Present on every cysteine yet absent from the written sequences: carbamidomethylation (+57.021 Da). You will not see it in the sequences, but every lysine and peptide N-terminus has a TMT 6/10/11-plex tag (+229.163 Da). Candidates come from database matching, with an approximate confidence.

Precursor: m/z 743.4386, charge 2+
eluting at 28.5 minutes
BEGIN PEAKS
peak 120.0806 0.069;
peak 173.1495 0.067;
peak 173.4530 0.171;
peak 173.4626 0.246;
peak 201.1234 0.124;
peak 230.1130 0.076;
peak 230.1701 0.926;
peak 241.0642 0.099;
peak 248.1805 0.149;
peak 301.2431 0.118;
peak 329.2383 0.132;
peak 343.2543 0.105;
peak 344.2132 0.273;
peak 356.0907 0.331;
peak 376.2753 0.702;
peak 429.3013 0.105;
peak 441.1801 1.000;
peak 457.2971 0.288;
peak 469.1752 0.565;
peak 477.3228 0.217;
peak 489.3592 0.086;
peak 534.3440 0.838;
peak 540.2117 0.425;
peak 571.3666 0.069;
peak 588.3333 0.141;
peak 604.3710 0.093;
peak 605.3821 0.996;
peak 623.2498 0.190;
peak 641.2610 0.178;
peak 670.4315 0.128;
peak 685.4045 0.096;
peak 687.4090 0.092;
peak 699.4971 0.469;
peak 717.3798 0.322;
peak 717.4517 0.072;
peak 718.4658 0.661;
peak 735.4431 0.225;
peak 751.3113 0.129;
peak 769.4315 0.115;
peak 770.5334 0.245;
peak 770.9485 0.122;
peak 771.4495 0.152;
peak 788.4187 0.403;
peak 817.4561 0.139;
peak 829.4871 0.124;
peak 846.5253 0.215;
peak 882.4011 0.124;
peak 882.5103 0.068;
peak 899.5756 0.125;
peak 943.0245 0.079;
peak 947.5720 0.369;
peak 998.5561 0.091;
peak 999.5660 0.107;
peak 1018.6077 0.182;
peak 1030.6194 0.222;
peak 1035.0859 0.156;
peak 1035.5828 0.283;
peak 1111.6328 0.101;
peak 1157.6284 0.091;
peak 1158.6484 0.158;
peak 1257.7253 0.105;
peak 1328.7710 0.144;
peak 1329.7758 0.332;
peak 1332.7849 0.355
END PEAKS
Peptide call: VFQLYETK
ID confidence: high
Monoisotopic mass: 1484.8645 Da
Precursor mass error: -1.2 ppm
Matched intensity: 17%
Bonds covered: 5 of 7
Protein match: Dynein axonemal heavy chain 2 (DNAH2, Q9P225)
Protein positions: 2067-2074
Organism: Homo sapiens
Measured neutral mass: 1484.863 Da
Order not fixed by the main ion series: F2-Q3, Y5-E6
Fragment assignments:
376.2753,y1 +K
477.3228,y2 +T
769.4315,y4 +YE
882.5103,y5 +L
1157.6284,y7 +FQ
329.2383,b1 +V
604.3710,b3 +FQ
717.4517,b4 +L
301.2431,a1
120.0806,Imm-F
230.1701,intact tag

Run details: The sample material stems from Homo sapiens. Recorded for this sample: material: sperm from semen; clinical group: normal. The digesting enzyme was trypsin. For these measurements the instrument was Orbitrap Fusion and fragmentation was done by HCD.